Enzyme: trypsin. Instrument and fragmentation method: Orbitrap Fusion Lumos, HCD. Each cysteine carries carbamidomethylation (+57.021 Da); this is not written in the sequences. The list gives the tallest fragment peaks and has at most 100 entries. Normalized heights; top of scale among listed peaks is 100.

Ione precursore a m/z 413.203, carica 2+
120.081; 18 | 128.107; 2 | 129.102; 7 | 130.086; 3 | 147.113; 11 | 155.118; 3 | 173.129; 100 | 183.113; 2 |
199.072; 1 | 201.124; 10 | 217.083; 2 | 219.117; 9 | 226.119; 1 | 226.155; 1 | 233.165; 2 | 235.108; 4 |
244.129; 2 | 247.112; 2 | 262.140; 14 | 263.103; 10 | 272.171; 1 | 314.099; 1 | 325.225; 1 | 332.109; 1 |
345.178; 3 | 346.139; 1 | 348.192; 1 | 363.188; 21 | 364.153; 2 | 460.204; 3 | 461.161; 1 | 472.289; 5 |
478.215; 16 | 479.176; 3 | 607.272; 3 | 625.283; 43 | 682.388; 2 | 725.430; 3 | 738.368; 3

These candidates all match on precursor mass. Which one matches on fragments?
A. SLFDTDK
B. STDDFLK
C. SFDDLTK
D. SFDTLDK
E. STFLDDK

Answer: A
A count of matched b and y ions gives 8 for A, 2 for B, 3 for C, 4 for D and 3 for E.

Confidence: very high
Fragment matches: 147.113 -> y1 | 262.140 -> y2 | 363.188 -> y3 | 478.215 -> y4 | 625.283 -> y5 | 738.368 -> y6 | 201.124 -> b2 | 348.192 -> b3 | 129.102 -> y1-H2O | 130.086 -> y1-NH3 | 244.129 -> y2-H2O | 345.178 -> y3-H2O | 460.204 -> y4-H2O | 607.272 -> y5-H2O | 183.113 -> b2-H2O | 173.129 -> a2 | 199.072 -> int(DT-H2O) | 217.083 -> int(DT) | 235.108 -> int(FD-CO) | 263.103 -> int(FD) | 314.099 -> int(DTD-H2O) | 332.109 -> int(DTD) | 346.139 -> int(FDT-H2O) | 364.153 -> int(FDT) | 479.176 -> int(FDTD) | 120.081 -> imm(F)